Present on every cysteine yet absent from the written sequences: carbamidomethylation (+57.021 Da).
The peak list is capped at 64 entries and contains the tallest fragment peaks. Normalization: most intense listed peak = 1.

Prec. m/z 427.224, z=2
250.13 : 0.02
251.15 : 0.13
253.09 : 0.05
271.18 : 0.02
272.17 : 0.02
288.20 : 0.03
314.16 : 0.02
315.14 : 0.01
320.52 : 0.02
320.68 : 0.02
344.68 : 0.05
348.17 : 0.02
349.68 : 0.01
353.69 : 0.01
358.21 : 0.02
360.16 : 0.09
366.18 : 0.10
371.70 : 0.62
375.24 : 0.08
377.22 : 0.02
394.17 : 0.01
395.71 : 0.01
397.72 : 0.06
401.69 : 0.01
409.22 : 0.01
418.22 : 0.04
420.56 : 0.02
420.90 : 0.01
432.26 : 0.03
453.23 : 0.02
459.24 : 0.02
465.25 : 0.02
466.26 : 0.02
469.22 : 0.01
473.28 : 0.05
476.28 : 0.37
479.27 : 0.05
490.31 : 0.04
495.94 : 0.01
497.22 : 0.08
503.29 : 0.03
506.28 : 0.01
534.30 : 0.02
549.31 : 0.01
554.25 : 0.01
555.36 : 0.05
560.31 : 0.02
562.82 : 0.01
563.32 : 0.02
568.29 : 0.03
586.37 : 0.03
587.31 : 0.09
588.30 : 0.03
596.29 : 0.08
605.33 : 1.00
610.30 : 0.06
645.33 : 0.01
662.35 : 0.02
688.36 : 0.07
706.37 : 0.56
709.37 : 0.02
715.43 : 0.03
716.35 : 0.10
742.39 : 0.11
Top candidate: FTETSLR - almost certain
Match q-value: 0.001
Protein match: Pentapeptide repeat domain protein (MXAN_3687, Q1D649)
Protein positions: 67-73
Taxon: Myxococcus xanthus
Observed mass: 852.433 Da
Residues the ladder does not order: L6-R7
Peaks accounted for: 605.33 = y5 | 706.37 = y6 | 476.28 = y4 | 360.16 = b3-H2O | 375.24 = y3 | 688.36 = y6-H2O | 344.68 = y6-H2O++ | 418.22 = p-H2O++ | 588.30 = y5-NH3 | 288.20 = y2 | 358.21 = y3-NH3 | 271.18 = y2-NH3 | 353.69 = y6++

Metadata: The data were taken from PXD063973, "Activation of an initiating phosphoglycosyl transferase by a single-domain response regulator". Species of origin: Myxococcus xanthus DK 1622. Sample details: strain: DK1622 background; material: cells. Digestion of the proteins employed trypsin. Acquisition details: instrument Orbitrap Exploris 480, fragmentation HCD.